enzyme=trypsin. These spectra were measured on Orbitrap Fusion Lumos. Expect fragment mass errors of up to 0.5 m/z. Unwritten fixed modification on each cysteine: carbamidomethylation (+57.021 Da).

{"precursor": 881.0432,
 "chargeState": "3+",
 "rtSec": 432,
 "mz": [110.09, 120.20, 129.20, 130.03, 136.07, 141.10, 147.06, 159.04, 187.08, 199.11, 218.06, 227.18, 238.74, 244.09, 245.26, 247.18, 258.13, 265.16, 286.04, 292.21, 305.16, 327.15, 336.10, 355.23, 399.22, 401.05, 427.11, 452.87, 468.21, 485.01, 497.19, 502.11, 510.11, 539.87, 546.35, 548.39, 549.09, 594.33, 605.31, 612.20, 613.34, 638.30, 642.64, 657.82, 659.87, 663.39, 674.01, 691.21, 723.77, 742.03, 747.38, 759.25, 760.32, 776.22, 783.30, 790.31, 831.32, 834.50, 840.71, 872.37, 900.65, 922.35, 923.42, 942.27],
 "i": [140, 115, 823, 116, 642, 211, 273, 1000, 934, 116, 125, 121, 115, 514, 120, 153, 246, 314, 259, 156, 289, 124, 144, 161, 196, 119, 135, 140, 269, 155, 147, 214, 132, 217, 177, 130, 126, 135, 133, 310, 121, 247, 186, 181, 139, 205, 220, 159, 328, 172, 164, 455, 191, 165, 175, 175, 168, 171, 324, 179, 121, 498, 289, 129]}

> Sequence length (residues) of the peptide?
23 amino acid residues.

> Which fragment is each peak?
{"110.09": "imm(H)", "136.07": "imm(Y)", "147.06": "y1", "159.04": "a2", "187.08": "b2", "218.06": "y2", "244.09": "b3", "305.16": "y3", "468.21": "y4", "612.20": "y6", "613.34": "y6 isotope", "759.25": "y7", "760.32": "y7 isotope", "790.31": "y14++", "840.71": "y15++", "922.35": "y8", "923.42": "y8 isotope"}

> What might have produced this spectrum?
DAGEYECHTPSTDKQYFGSYSAK (99%)

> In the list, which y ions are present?
y1, y2, y3, y4, y6, y7, y8, y14 and y15.

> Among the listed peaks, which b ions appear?
b2 and b3.